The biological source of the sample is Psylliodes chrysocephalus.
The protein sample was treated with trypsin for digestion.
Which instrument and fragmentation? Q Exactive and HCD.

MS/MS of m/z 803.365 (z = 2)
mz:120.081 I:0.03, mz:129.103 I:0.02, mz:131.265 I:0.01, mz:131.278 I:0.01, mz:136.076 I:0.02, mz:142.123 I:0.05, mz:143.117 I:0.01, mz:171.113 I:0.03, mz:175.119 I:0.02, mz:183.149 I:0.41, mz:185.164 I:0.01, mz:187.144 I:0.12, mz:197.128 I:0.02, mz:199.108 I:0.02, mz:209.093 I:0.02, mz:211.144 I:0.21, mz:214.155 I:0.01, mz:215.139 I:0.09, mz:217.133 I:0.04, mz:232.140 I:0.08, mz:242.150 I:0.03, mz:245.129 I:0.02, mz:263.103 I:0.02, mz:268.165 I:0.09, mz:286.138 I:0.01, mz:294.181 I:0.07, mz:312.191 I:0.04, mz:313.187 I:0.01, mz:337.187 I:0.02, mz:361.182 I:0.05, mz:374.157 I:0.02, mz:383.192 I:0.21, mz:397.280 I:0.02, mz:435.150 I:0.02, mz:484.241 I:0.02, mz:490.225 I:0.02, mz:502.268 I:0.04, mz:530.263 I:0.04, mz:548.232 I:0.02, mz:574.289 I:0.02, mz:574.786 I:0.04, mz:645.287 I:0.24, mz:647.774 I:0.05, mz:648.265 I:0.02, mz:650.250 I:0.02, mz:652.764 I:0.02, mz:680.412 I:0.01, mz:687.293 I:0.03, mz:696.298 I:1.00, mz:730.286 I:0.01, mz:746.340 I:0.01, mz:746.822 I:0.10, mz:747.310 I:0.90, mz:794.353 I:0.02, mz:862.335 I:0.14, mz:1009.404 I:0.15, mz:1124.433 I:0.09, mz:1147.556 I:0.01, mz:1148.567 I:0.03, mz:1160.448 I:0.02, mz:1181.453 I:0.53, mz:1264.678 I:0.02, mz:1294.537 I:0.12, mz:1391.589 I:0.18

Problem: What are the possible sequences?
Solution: ITPLGDFDPC(cam)EEGR - 99%

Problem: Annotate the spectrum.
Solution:
120.081  F immonium
143.117  internal LG-CO
171.113  internal LG
175.119  y1
183.149  internal PL-CO
187.144  a2
197.128  b2-H2O
199.108  internal TP
211.144  internal PL
215.139  b2
232.140  y2
263.103  internal DF
268.165  internal PLG
286.138  internal LGD
294.181  b3-H2O
312.191  b3
361.182  y3
383.192  internal PLGD
435.150  internal GDFD
490.225  y4
530.263  internal PLGDF
645.287  internal PLGDFD
647.774  y11²⁺
650.250  y5
687.293  y12-H2O²⁺
696.298  y12²⁺
730.286  y6-NH3
746.822  y13²⁺
747.310  y6
794.353  precursor-H2O²⁺
862.335  y7
1009.404  y8
1124.433  y9
1181.453  y10
1294.537  y11
1391.589  y12

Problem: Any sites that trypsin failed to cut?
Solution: No, none.